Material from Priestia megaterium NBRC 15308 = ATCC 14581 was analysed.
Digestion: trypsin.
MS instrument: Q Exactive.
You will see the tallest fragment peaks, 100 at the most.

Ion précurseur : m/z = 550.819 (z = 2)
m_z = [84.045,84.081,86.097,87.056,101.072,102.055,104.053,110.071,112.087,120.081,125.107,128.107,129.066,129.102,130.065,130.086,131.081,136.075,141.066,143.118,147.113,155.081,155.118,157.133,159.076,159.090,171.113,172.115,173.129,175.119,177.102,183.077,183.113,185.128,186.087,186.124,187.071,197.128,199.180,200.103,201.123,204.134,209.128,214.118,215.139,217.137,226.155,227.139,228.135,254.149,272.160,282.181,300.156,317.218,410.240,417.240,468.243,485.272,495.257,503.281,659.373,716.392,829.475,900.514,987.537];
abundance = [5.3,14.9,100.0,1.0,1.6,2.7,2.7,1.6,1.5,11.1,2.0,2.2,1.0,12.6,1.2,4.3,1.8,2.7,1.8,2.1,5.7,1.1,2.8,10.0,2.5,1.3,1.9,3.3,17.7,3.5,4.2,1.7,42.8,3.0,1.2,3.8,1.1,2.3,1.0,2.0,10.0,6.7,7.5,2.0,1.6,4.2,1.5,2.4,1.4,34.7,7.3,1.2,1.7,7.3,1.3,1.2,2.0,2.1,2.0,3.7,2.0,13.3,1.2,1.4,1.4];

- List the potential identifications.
  1. ISALGGVGELGK	99%

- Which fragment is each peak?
  y1 at 147.11, y2 at 204.13, y3 at 317.22, y5 at 503.28, y7 at 659.37, y8 at 716.39, y9 at 829.48, y10 at 900.51, y11 at 987.54, b2 at 201.12, b3 at 272.16, y1-H2O at 129.10, y1-NH3 at 130.09, y2-H2O at 186.12, y5-H2O at 485.27, b2-H2O at 183.11, b3-H2O at 254.15, a2 at 173.13, SA-CO internal at 131.08, SA-H2O internal at 141.07, LG-CO internal at 143.12, AL-CO internal at 157.13, SA internal at 159.08, LG internal at 171.11, AL internal at 185.13, GE internal at 187.07, GGV internal at 214.12, LGG internal at 228.14, GEL internal at 300.16, immonium E-H2O at 84.05, immonium K-NH3 at 84.08, immonium L/I at 86.10, immonium E at 102.06

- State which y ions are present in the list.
  y1, y2, y3, y5, y7, y8, y9, y10 and y11.

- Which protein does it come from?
  Ribonuclease J (rnjB, A0A0B6APE1), residues 11 to 22.

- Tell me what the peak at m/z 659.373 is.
  Ion y7 is the peak at m/z 659.373: the last 7 residues (GVGELGK), charge 1+.

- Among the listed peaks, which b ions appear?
  b2 and b3.